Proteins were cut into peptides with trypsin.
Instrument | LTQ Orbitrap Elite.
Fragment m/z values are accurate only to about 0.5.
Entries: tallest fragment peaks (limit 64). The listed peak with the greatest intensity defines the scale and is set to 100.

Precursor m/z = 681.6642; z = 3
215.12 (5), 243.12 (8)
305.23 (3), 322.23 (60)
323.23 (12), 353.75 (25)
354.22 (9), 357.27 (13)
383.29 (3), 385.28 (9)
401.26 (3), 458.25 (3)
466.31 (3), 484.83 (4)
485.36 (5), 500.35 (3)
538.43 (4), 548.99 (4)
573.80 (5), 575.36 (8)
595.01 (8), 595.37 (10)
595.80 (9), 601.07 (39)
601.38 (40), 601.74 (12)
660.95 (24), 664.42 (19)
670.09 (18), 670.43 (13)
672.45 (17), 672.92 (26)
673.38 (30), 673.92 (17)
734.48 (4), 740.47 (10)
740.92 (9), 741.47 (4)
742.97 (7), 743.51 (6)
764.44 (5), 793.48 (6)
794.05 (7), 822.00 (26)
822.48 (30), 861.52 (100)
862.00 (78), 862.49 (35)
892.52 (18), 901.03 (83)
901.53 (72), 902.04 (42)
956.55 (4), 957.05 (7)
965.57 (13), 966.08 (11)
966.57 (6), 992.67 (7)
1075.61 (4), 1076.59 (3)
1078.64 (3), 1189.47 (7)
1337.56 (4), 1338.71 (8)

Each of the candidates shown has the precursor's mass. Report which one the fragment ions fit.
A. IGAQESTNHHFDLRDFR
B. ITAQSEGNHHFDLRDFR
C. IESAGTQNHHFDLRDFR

Candidate C: IESAGTQNHHFDLRDFR.

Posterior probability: 0.99
Ion assignments: 322.23 (y2+), 484.83 (y7++), 742.97 (y11++), 793.48 (y12++), 822.00 (y13++), 901.03 (y15++), 601.38 (y15+++), 965.57 (y16++), 243.12 (b2+), 458.25 (b5+), 1075.61 (b10+), 538.43 (b10++), 1337.56 (b12+), 861.52 (b15++), 305.23 (y2-NH3+), 575.36 (y4-H2O+), 1338.71 (y10-H2O+), 956.55 (y16-H2O++), 383.29 (b4-H2O+), 215.12 (a2+), 1076.59 (b10+ isotope)